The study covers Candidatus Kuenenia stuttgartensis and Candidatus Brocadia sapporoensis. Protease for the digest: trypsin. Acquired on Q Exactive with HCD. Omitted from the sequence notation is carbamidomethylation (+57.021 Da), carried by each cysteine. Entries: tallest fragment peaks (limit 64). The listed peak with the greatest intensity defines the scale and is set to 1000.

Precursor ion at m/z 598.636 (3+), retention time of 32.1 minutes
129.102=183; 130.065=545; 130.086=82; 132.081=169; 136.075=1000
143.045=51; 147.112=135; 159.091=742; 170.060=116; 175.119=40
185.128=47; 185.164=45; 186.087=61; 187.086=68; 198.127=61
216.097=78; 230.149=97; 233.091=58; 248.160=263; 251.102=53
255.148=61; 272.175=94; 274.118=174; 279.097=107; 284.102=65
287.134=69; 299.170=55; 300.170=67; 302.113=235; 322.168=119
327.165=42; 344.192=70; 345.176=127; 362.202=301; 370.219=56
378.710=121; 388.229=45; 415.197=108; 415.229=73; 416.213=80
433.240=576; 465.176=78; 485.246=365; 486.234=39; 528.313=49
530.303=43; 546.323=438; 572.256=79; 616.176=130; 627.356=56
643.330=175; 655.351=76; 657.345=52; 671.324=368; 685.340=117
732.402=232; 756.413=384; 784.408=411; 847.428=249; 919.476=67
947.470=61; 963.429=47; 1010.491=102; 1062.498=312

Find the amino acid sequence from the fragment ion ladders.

Precursor at m/z 598.636 and 3+, hence neutral mass 1792.886 Da.

y series | from C-terminus | start H2O + H+ (19.018):
y1 147.112: +128.094 = K
y2 248.160: +101.048 = T
y3 362.202: +114.042 = N
y4 433.240: +71.038 = A
y5 546.323: +113.083 = L/I
y6 732.402: +186.079 = W
y7 847.428: +115.026 = D
y8 1010.491: +163.063 = Y
Between the last y ion and the whole peptide (MH+): 783.40 = an open gap

b series (read from the N-terminus; start 1.007, a proton):
b? 370.219: +369.212 = an open gap
b? 485.246: +115.027 = D
b? 671.324: +186.078 = W
b? 784.408: +113.084 = L/I
b? 947.470: +163.062 = Y
b? 1062.498: +115.028 = D

Putting the steps together: {369.212}DWLYDWLANTK. This is not a full sequence. L is written for L/I.

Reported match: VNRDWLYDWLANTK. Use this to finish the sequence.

369.212 = VNR (calculated 369.212)
Whole peptide: calculated 1792.890 Da, measured 1792.886.

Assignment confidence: very high
Ion assignments:
y1-H2O	129.102
y1-NH3	130.086
imm(Y)	136.075
y1	147.112
imm(W)	159.091
int LA	185.128
int AN	186.087
int NT	216.097
y2-H2O	230.149
y2	248.160
int YD-CO	251.102
int WL-CO	272.175
int DW-CO	274.118
int YD	279.097
int ANT	287.134
int LAN	299.170
int WL	300.170
int DW	302.113
y3-H2O	344.192
y3-NH3	345.176
y3	362.202
b3	370.219
int DWL	415.197
y4-H2O	415.229
y4-NH3	416.213
y4	433.240
int YDW	465.176
b4	485.246
int DWLA	486.234
y5-H2O	528.313
y5	546.323
int NRDW	572.256
a5	643.330
b5	671.324
y6	732.402
a6	756.413
b6	784.408
y7	847.428
a7	919.476
b7	947.470
y8	1010.491
b8	1062.498